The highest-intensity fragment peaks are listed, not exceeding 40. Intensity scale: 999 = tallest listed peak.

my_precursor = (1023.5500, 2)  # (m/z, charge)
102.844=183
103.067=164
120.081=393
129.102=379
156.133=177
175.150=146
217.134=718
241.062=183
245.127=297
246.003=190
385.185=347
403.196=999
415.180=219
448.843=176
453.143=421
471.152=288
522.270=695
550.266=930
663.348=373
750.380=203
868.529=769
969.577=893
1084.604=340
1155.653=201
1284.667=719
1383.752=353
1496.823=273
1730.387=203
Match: [Delta:H(2)C(2)]-AFTGFIVEADTPGIQIGRK, 0.90
Modifications: an acetaldehyde adduct on the N-terminus; Error: -4.5 ppm; Matched intensity: 79%; Backbone bonds with an ion: 9 of 18; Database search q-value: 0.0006; Source protein: Medium-chain specific acyl-CoA dehydrogenase, mitochondrial (ACADM, P11310)
Explained peaks:
120.081: immonium F
129.102: y1-H2O
217.134: a2
245.127: b2
385.185: b4-H2O
403.196: b4
415.180: internal VEAD
522.270: a5
550.266: b5
663.348: b6
868.529: y8
969.577: y9
1084.604: y10
1155.653: y11
1284.667: y12
1383.752: y13
1496.823: y14

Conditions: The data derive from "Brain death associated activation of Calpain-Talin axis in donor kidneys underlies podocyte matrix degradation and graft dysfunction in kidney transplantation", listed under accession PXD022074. The analysed material came from Homo sapiens. Conditions of this sample: run type: fraction series; material: kidney cortex biopsy, pooled; fraction: gel slice 15. Enzyme: trypsin. Acquired on Q Exactive HF.